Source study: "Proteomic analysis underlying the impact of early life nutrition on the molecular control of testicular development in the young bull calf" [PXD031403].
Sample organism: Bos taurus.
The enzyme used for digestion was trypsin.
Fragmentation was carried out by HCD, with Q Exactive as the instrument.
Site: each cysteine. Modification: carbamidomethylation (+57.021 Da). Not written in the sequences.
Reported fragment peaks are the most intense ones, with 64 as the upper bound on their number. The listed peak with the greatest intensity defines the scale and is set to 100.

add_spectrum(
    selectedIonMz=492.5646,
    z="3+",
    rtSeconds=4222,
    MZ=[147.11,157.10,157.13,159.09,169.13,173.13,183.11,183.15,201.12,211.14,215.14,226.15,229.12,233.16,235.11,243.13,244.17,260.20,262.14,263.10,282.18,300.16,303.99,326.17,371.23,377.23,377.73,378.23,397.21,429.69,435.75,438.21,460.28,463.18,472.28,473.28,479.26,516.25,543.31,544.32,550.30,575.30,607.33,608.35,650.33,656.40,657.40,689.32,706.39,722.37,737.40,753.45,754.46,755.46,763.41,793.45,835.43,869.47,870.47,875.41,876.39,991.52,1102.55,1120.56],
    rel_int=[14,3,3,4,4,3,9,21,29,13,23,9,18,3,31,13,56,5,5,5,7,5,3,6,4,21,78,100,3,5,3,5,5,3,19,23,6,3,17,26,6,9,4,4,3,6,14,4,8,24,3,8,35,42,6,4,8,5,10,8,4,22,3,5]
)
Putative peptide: EDSLGVWEEHFK
Reliability: 90%
Elemental formula: C67H94N16O22 | Monoisotopic mass: 1474.6729 Da | Precursor error: -0.6 ppm | Explained intensity: 5% | Bonds covered: 4 of 11 | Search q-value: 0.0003 | Organism: Bos taurus | Order not shown by the fragments: E1-L4, G5-V6, E8-F11
Assigned peaks:
  147.11 y(1)
  159.09 imm. W
  429.69 y(6)-NH3(2+)
  438.21 y(6)(2+)
  516.25 y(8)(2+)
  689.32 y(5)
  875.41 y(6)
Probably mixed in: IDPLAPLDK (2+), giving b(2) 229.12, y(2) 262.14, b(3) 326.17, y(4) 472.28, y(5) 543.31, y(6) 656.40, y(7) 753.45